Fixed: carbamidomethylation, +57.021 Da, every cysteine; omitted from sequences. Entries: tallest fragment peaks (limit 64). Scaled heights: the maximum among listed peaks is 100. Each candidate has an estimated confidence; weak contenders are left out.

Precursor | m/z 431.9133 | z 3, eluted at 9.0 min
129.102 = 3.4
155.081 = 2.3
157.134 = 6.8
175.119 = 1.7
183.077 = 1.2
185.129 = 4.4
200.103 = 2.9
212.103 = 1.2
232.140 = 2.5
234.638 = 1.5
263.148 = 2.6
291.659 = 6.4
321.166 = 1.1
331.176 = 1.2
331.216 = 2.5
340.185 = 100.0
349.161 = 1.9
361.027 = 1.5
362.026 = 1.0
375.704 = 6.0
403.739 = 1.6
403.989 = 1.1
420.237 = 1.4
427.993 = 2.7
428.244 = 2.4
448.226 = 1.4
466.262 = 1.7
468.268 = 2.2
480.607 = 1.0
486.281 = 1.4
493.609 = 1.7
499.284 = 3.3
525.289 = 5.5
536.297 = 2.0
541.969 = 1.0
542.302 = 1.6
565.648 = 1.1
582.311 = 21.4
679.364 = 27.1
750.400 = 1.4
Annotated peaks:
* 175.119 = y1+
* 331.216 = y2+
* 525.289 = b5+
* 582.311 = b6+
* 679.364 = b7+
* 536.297 = internal-PGAGPR
Proposed peptides: {"LWPGAGPRAGRR": "90%"}
Mods: none
Calculated mass: 1292.7214 Da
Share of listed intensity explained: 26%
Bond coverage: 5 of 11
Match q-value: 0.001
Protein: VMA21 vacuolar H+-ATPase homolog (S. cerevisiae) (Vma21, F2Z447)
Residues: 22-33
Taxon: Mus musculus

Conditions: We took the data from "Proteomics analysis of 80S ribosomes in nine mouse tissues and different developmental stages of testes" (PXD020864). Sampled organism(s): Mus musculus. Experimental condition: material: kidney; time: adult; extract: 80S ribosome (monosome) proteins. Proteins were proteolysed with trypsin. Tandem mass spectra were obtained on Orbitrap Fusion Lumos by means of HCD fragmentation.